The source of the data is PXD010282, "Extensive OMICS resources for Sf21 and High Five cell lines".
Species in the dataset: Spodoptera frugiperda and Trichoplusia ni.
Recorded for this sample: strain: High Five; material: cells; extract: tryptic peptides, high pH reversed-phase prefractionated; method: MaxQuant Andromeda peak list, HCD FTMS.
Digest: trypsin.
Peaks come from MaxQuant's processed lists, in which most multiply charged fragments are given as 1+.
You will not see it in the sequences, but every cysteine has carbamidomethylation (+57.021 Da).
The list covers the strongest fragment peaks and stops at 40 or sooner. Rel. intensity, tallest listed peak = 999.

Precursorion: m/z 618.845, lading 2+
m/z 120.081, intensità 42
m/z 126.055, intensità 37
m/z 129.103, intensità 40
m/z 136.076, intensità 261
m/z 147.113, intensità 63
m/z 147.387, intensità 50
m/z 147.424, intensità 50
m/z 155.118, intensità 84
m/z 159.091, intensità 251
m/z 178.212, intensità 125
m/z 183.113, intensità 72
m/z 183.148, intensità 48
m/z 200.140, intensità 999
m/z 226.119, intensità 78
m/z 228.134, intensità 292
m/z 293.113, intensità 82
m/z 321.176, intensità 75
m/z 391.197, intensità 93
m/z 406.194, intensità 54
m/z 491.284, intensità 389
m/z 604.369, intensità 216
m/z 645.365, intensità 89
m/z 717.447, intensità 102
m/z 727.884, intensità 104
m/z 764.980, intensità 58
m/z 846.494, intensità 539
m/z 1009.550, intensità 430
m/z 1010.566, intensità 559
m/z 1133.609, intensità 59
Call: NLYEILGISSK
Probability correct: 0.99
Mods: none
Elemental formula: C56H93N13O18
Matched intensity: 68%
Bond coverage: 7 of 10
Taxon: Trichoplusia ni
Precursor neutral mass: 1235.675 Da
Fragment assignments: y1-H2O at 129.10, Y immonium at 136.08, y1 at 147.11, a2 at 200.14, b2 at 228.13, int YE at 293.11, y3 at 321.18, b3 at 391.20, int LYE at 406.19, y5 at 491.28, y6 at 604.37, y7 at 717.45, y8 at 846.49, y9 at 1009.55